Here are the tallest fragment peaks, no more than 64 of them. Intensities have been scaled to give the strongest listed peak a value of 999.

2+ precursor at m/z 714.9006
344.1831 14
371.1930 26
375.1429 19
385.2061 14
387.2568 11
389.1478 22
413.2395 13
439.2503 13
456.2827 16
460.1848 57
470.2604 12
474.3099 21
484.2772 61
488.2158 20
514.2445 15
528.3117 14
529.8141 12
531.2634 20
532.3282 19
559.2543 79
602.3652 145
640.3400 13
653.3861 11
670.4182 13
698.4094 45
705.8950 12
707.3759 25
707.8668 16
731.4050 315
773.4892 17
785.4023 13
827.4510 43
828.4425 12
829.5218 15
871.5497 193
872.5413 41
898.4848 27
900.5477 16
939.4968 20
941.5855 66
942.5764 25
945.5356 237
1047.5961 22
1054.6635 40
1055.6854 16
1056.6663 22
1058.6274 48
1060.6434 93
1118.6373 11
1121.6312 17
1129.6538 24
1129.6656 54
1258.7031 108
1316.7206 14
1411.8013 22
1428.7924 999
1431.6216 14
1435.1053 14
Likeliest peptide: AVEALK[hydroxyisobutyryl]EAGSIVR, probability 90%
Mods: hydroxyisobutyrylation on K6
Cleavages seen: 7 of 12
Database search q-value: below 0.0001
Neutral mass: 1427.787 Da
Order not shown by the fragments: A1-V2, G9-R13
Ion assignments: [(371.1930, "b4"), (413.2395, "internal-VEAL"), (456.2827, "a5"), (484.2772, "b5"), (529.8141, "y9++"), (602.3652, "y6"), (670.4182, "a6"), (698.4094, "b6"), (705.8950, "parent-H2O++"), (731.4050, "y7"), (827.4510, "b7"), (898.4848, "b8"), (945.5356, "y8"), (1058.6274, "y9"), (1129.6538, "y10"), (1258.7031, "y11")]

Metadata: Sample source (organism): Mus musculus. The protease here was trypsin. Spectra were acquired on timsTOF Pro. Processing: isotope clusters collapsed and converted to charge 1; other peaks left as measured.